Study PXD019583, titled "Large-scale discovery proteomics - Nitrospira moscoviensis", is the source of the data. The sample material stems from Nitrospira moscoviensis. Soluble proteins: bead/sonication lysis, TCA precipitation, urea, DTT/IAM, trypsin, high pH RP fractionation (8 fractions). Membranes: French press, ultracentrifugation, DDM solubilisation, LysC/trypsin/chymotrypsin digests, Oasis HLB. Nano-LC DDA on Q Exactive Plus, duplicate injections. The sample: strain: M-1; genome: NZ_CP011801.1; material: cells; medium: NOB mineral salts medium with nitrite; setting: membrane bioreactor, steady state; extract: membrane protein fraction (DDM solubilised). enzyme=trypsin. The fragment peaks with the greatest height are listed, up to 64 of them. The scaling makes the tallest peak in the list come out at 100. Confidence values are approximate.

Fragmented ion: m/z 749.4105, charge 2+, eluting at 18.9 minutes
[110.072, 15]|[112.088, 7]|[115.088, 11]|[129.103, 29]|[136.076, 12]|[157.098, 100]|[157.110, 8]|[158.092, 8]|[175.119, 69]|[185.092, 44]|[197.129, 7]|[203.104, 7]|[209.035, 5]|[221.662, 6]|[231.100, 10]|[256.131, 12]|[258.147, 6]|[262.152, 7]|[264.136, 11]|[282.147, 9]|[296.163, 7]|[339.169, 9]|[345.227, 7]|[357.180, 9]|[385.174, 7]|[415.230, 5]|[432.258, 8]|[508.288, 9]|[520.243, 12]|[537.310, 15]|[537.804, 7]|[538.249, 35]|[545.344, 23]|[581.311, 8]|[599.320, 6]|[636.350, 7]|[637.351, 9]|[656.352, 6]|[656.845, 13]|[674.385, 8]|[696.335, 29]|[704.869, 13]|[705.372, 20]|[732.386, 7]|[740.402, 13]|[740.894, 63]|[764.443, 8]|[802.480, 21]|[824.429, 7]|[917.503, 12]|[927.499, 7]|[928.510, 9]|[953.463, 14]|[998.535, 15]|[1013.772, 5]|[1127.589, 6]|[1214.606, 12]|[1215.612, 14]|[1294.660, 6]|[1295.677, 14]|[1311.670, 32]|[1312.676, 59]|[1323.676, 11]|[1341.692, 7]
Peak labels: {"y1": 175.119, "prec-17^2": 740.894, "b6": 696.335, "y5": 545.344, "y7": 802.480, "y9^2": 537.310, "b8": 953.463, "prec-18^2": 740.402, "y8": 917.503, "b12": 1323.676, "y11^2": 637.351, "b5": 581.311, "y4": 432.258, "y1-18": 157.110, "y6": 674.385, "y1-17": 158.092, "a2": 197.129, "imm R-17": 112.088, "y3": 345.227, "b7": 824.429, "b3": 296.163, "int. LSG": 258.147, "y4-17": 415.230}
Possible identities:
* (-17.03)-QLAERDKELSGLR: firm
Modified residues: cyclisation to pyroglutamate on the N-terminus
Molecular formula: C63H108N20O22
Intensity explained: 37%
Cleavages seen: 10 of 12
From protein: Putative Outer membrane protein, OmpA/MotB family (NITMOv2_0198, A0A0K2G6R5)
Residues: 247-259
Taxon: Nitrospira moscoviensis
Observed mass: 1496.806 Da
Stretches of unproven order: Q1-L2, G11-L12
Probable co-eluting peptide: SPPSEAYKQFVSR, 2+, precursor 748.38. Ions: b2 185.092, y2 262.152, b3 282.147, y4 508.288, y5 636.350, y6 764.443, y9 1127.589, y11 1311.670